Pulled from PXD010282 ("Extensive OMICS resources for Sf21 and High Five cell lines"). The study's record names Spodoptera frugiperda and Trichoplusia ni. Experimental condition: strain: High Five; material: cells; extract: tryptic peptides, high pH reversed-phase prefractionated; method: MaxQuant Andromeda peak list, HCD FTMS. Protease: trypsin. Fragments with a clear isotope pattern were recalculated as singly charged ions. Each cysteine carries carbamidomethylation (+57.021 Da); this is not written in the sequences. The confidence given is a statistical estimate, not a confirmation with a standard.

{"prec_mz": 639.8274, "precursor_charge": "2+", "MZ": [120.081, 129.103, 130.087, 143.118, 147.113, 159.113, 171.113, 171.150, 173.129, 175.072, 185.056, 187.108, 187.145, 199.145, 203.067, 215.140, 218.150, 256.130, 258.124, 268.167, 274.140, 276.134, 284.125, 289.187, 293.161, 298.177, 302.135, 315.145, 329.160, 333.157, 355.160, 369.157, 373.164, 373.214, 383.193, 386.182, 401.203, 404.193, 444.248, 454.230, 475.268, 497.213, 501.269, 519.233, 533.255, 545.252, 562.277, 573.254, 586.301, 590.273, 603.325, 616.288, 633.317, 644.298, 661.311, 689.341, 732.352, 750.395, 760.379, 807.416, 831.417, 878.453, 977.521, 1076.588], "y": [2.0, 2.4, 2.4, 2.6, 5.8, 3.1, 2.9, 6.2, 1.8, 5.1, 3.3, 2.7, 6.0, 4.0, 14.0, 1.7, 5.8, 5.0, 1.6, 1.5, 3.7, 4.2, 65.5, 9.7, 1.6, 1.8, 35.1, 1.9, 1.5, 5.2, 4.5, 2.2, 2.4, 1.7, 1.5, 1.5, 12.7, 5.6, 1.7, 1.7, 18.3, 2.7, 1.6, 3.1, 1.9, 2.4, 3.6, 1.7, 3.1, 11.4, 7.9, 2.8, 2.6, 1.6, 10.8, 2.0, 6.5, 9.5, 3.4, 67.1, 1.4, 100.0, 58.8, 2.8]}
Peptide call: DSVVAGFQWAAK - 0.99
Calculated mass: 1277.6404 Da
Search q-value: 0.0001
Observed mass: 1277.640 Da
Residues whose order the peaks leave open: D1-S2
Assignments: {"120.081": "imm(F)", "129.103": "y1-H2O+", "130.087": "y1-NH3+", "143.118": "internal VA-CO", "147.113": "y1+", "159.113": "internal SV-CO", "171.113": "internal VA", "171.150": "internal VV-CO", "175.072": "a2+", "185.056": "b2-H2O+", "187.108": "internal SV", "199.145": "internal VV", "203.067": "b2+", "218.150": "y2+", "258.124": "internal WA", "274.140": "a3+", "276.134": "internal FQ", "284.125": "b3-H2O+", "289.187": "y3+", "302.135": "b3+", "315.145": "internal QW", "329.160": "internal WAA", "333.157": "internal GFQ", "383.193": "b4-H2O+", "386.182": "internal QWA", "401.203": "b4+", "404.193": "internal AGFQ", "454.230": "b5-H2O+", "475.268": "y4+", "519.233": "internal GFQW", "533.255": "internal FQWA", "586.301": "y5-NH3+", "603.325": "y5+", "750.395": "y6+", "807.416": "y7+", "878.453": "y8+", "977.521": "y9+", "1076.588": "y10+"}